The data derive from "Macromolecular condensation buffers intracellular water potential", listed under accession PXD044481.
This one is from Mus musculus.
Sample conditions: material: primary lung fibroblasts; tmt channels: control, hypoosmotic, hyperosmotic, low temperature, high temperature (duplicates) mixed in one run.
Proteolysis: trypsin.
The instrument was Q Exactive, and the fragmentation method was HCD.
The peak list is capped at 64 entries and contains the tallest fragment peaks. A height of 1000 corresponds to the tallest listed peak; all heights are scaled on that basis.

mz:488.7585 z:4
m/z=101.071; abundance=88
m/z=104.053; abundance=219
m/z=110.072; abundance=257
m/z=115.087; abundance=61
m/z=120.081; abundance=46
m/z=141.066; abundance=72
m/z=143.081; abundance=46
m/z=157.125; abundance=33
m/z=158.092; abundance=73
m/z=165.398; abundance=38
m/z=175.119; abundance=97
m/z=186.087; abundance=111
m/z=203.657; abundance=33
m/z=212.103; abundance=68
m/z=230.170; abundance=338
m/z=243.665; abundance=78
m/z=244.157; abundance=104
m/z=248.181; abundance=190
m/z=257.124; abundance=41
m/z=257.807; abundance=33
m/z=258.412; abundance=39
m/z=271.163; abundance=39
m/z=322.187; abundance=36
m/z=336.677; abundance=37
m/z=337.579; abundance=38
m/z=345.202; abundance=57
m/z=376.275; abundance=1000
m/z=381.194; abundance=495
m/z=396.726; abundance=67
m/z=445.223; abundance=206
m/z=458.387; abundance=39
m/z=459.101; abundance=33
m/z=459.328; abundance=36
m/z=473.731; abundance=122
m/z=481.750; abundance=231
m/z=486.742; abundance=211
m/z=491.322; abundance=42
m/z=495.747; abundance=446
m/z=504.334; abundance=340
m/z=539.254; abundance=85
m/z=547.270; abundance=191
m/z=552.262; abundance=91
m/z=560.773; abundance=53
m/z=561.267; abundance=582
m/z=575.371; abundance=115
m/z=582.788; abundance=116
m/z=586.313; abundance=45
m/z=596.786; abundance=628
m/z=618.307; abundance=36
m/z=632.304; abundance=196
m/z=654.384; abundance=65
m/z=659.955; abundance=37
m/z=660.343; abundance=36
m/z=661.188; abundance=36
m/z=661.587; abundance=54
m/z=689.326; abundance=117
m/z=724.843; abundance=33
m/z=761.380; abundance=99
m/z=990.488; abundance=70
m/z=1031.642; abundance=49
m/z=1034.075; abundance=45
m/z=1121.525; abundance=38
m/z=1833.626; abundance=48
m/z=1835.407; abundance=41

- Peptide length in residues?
  A total of 13 residues.

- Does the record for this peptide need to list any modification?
  Yes. Reportable: a TMT 6/10/11-plex tag on the N-terminus and a TMT 6/10/11-plex tag on K13.

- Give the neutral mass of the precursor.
  The value is 1951.005 Da, the product of (m/z − 1.00728) and 4.

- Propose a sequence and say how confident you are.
  (tmt)-REMDQTMAANAQK(tmt) - very high, 99%

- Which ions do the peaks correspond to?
  376.275 is y1 | 504.334 is y2 | 575.371 is y3 | 761.380 is b4 | 381.194 is b4²⁺ | 445.223 is b5²⁺ | 990.488 is b6 | 495.747 is b6²⁺ | 1121.525 is b7 | 561.267 is b7²⁺ | 596.786 is b8²⁺ | 632.304 is b9²⁺ | 689.326 is b10²⁺ | 724.843 is b11²⁺ | 244.157 is y2-NH3²⁺ | 486.742 is b6-H2O²⁺ | 552.262 is b7-H2O²⁺ | 115.087 is internal AA-CO | 143.081 is internal AA | 158.092 is internal AN-CO | 186.087 is internal AN | 257.124 is internal AAN | 101.071 is imm(Q) | 104.053 is imm(M) | 230.170 is intact tag